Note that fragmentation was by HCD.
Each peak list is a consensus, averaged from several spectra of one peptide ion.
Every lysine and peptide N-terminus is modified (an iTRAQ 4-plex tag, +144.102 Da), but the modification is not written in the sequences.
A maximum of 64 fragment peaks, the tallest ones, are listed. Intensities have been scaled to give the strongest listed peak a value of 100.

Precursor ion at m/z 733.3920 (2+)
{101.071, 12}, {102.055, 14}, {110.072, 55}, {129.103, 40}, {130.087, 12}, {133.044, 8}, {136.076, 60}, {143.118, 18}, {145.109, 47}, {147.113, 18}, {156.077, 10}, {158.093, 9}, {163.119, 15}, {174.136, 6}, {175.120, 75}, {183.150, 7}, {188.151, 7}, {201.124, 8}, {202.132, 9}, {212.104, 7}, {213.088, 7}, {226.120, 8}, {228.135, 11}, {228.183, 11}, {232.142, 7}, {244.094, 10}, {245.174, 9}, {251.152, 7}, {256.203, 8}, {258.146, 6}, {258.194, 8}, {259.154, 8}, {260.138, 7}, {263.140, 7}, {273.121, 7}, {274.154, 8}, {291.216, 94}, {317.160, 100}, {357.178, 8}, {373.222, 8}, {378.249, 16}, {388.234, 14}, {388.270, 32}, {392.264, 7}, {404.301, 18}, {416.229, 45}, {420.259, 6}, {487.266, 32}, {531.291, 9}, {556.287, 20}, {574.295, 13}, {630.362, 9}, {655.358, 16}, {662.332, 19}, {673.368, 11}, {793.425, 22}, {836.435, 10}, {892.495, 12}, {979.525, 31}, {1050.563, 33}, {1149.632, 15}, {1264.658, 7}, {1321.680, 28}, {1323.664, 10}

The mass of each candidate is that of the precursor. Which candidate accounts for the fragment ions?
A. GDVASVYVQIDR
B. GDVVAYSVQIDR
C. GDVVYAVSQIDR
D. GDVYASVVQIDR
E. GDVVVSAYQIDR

Answer: A

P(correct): 0.99
Marked peaks:
101.071	immonium Q
136.076	immonium Y
145.109	whole tag
158.093	y1-NH3
174.136	a1
175.120	y1
202.132	b1
228.135	int. VQ
258.146	int. VAS
263.140	int. VY
273.121	y2-NH3
317.160	b2
357.178	int. QID
388.234	a3
416.229	b3
487.266	b4
531.291	y4
556.287	b5-H2O
574.295	b5
630.362	y5
655.358	b6-H2O
673.368	b6
793.425	y6
836.435	b7
892.495	y7
979.525	y8
1050.563	y9
1149.632	y10
1264.658	y11